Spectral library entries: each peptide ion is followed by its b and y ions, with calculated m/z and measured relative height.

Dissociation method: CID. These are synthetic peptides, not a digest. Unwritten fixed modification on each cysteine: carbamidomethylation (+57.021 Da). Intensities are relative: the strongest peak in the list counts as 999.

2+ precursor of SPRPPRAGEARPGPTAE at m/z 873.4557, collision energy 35
    341.193: 139 [b3]
    410.233: 10 [b8^2+]
    417.198: 19 [y4]
    438.246: 8 [b4]
    474.754: 69 [b9^2+]
    535.299: 10 [b5]
    571.272: 254 [y6]
    588.323: 130 [b11^2+]
    606.310: 13 [y12^2+]
    665.360: 104 [b13^2+]
    691.400: 45 [b6]
    703.363: 298 [y14^2+]
    713.887: 44 [b14^2+]
    727.373: 42 [y7]
    762.437: 7 [b7]
    764.411: 92 [b15^2+]
    781.413: 536 [y15^2+]
    798.410: 954 [y8]
    799.929: 999 [b16^2+]
    819.458: 211 [b8]
    829.940: 216 [y16^2+]
    927.453: 47 [y9]
    948.501: 517 [b9]
    984.474: 106 [y10]
    1019.538: 29 [b10]
    1055.512: 202 [y11]
    1175.639: 74 [b11]
    1211.613: 9 [y12]
    1272.692: 6 [b12]
    1308.666: 9 [y13]
    1329.714: 7 [b13]
    1405.718: 333 [y14]
    1527.814: 3 [b15]

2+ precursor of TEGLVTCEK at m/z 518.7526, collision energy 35
    147.113: 1 [y1]
    231.098: 274 [b2]
    269.121: 2 [y4^2+]
    276.155: 9 [y2]
    288.119: 119 [b3]
    318.655: 2 [y5^2+]
    375.197: 2 [y6^2+]
    401.203: 199 [b4]
    403.707: 9 [y7^2+]
    436.186: 66 [y3]
    468.229: 19 [y8^2+]
    500.271: 195 [b5]
    537.234: 408 [y4]
    601.319: 20 [b6]
    636.302: 610 [y5]
    749.386: 60 [y6]
    761.350: 7 [b7]
    806.408: 999 [y7]
    890.392: 18 [b8]
    935.450: 8 [y8]

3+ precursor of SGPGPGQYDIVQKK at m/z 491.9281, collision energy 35
    145.061: 21 [b2]
    147.113: 1 [y1]
    202.137: 2 [y3^2+]
    242.114: 11 [b3]
    251.671: 4 [y4^2+]
    275.208: 2 [y2]
    299.135: 68 [b4]
    308.213: 49 [y5^2+]
    365.727: 5 [y6^2+]
    396.188: 5 [b5]
    403.266: 10 [y3]
    447.258: 11 [y7^2+]
    453.209: 2 [b6]
    502.335: 13 [y4]
    511.287: 5 [y8^2+]
    539.798: 9 [y9^2+]
    581.268: 3 [b7]
    588.325: 467 [y10^2+]
    615.419: 14 [y5]
    616.835: 294 [y11^2+]
    665.362: 999 [y12^2+]
    693.872: 44 [y13^2+]
    730.446: 6 [y6]
    744.331: 1 [b8]
    859.358: 6 [b9]
    893.509: 1 [y7]
    972.442: 1 [b10]
    1071.510: 1 [b11]
    1199.569: 1 [b12]

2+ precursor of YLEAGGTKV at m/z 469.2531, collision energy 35
    202.629: 1 [y4^2+]
    231.140: 2 [y5^2+]
    246.181: 24 [y2]
    277.155: 421 [b2]
    331.179: 5 [y7^2+]
    347.229: 26 [y3]
    387.721: 5 [y8^2+]
    404.250: 48 [y4]
    406.197: 148 [b3]
    410.714: 226 [b8^2+]
    461.272: 262 [y5]
    477.234: 80 [b4]
    532.309: 285 [y6]
    534.256: 31 [b5]
    591.277: 14 [b6]
    661.352: 999 [y7]
    692.325: 91 [b7]
    774.436: 53 [y8]
    820.420: 286 [b8]